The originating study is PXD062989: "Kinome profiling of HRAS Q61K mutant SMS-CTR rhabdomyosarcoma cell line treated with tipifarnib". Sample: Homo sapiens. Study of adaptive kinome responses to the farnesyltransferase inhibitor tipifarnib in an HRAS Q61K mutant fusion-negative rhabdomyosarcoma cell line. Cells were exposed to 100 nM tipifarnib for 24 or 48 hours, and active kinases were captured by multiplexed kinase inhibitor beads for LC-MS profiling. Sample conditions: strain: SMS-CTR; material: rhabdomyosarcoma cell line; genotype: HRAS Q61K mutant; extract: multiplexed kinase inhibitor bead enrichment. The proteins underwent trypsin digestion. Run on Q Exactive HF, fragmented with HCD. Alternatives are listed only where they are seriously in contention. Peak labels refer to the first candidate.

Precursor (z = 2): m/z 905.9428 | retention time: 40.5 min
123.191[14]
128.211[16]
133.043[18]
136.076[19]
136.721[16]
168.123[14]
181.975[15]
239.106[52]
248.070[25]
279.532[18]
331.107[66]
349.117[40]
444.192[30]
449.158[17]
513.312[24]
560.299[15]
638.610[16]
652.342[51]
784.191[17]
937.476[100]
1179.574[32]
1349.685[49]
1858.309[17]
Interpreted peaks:
y10	937.476
b3-H2O	331.107
y7	652.342
y14	1349.685
b3	349.117
y12	1179.574
b4-H2O	444.192
b2	248.070
a1	133.043
Suggested sequence: C[Carbamidomethyl]STIGLNQPSTPTHAAGV - 90%
PTMs: carbamidomethylation on C1; Elemental formula: C75H123N23O27S; Mass error: +1.7 ppm; Matched intensity: 60%; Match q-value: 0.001; Source protein: Dual specificity mitogen-activated protein kinase kinase 1 (MAP2K1, Q02750); Position in protein: 376-393; Measured neutral mass: 1809.871 Da; Cleavage: one end was not made by the enzyme; Order not fixed by the main ion series: C1-S2, G5-L6, N7-Q8, P9-T11, P12-V18